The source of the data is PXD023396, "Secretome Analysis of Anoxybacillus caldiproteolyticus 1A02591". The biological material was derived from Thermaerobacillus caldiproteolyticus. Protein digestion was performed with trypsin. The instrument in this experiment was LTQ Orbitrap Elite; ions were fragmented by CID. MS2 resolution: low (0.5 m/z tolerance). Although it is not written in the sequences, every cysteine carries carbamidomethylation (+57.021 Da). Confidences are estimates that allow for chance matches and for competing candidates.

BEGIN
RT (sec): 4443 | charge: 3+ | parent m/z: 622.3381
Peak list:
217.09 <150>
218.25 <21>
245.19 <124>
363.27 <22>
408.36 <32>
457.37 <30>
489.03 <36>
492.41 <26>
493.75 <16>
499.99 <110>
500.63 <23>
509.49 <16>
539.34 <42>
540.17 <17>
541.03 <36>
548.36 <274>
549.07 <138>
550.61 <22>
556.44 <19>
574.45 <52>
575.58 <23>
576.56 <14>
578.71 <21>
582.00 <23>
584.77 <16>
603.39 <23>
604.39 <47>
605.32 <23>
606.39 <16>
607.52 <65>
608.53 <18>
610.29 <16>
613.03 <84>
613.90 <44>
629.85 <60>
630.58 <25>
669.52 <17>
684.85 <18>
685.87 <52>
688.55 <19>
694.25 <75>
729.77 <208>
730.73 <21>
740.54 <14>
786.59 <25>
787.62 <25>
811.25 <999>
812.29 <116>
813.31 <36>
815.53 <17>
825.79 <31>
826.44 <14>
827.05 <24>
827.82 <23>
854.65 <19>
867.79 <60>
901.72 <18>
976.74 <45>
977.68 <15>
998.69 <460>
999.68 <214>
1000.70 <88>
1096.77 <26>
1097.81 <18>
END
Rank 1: MIYAQPGQPGSLVTFKK 0.90
Modified residues: none
Molecular formula: C86H137N21O23S
Calculated mass: 1863.9917 Da
Intensity explained: 41%
Species: Thermaerobacillus caldiproteolyticus
Labelled peaks: a2 217.09, b2 245.19, b3 408.36, y9(2+) 489.03, b5 607.52, b5 M+1 608.53, y13(2+) 694.25, y14(2+) 729.77, y15(2+) 811.25, y16(2+) 867.79, y9 976.74, y9 M+1 977.68